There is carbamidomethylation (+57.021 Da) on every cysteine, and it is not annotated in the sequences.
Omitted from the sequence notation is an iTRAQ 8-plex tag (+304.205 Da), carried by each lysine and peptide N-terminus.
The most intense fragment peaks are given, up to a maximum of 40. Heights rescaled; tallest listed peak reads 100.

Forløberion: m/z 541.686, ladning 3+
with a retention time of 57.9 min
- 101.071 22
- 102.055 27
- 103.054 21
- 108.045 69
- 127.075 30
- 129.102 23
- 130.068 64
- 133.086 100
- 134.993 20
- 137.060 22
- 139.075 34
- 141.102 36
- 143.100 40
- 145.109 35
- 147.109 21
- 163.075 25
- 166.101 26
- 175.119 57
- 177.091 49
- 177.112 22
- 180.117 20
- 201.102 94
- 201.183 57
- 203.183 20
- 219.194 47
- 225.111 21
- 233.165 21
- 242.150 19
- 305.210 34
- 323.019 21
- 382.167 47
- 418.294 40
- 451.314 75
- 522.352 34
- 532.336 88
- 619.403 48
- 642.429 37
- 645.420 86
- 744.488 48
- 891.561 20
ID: LNIVFLPAK - 99%
Modifications: only the fixed ones
Calculated mass: 1622.0381 Da
Intensity explained: 29%
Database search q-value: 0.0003
Protein: RE02581p (Nrd1, Q5U158)
Location: 1094-1102
Protein's organism: Drosophila melanogaster
Precursor neutral mass: 1622.036 Da
Stretches of unproven order: none
Matched peaks: {"b2": 532.336, "b3": 645.420, "y1": 451.314, "y3": 619.403, "b4": 744.488, "b1": 418.294, "tag ion": 305.210, "y2": 522.352, "b5": 891.561}

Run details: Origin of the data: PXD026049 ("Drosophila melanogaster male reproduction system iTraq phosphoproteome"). The origin of the sample is Drosophila melanogaster. Sample conditions: material: male reproductive system (testis, accessory gland, ejaculatory duct, ejaculatory bulb); extract: TiO2 phosphopeptide enrichment; mixed conditions: Wolbachia wMel-infected and uninfected males, 3 replicates each. Enzymatic digestion was performed using trypsin. The instrument was Q Exactive HF, and the fragmentation method was HCD.